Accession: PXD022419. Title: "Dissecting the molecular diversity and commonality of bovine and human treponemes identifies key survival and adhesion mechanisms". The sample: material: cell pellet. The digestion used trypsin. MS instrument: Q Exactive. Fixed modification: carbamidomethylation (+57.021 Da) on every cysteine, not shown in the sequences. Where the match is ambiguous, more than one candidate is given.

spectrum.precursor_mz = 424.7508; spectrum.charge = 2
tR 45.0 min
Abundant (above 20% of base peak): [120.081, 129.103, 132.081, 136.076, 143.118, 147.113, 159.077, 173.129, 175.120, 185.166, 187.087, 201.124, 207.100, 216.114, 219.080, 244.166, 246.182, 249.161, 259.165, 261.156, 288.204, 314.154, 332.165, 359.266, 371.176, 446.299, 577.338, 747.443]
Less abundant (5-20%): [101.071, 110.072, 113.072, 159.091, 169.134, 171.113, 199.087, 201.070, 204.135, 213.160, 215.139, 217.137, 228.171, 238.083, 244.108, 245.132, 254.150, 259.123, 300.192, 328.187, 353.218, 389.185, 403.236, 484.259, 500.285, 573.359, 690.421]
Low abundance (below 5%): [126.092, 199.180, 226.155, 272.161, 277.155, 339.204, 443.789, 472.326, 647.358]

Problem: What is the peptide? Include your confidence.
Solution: TGIMSLVK, near certain, 99%

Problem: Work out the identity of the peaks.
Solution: 314.154 internal IMS-H2O; 147.113 y1; 246.182 y2; 129.103 y1-H2O; 577.338 y5; 332.165 internal IMS; 159.077 b2; 446.299 y4; 747.443 y7; 244.166 a3; 359.266 y3; 389.185 internal GIMS; 300.192 internal SLV; 228.171 y2-H2O; 690.421 y6; 215.139 y4-NH3++; 254.150 b3-H2O; 272.161 b3

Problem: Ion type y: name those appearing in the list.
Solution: y1, y2, y3, y4, y5, y6 and y7.

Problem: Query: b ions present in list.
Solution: b2 and b3.

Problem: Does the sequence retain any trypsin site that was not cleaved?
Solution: No missed cleavages.

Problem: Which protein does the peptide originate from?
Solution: 3-oxoacyl-[acyl-carrier protein] reductase (HMPREF9195_00836, A0AA87TF84, Treponema medium), residues 155 to 162.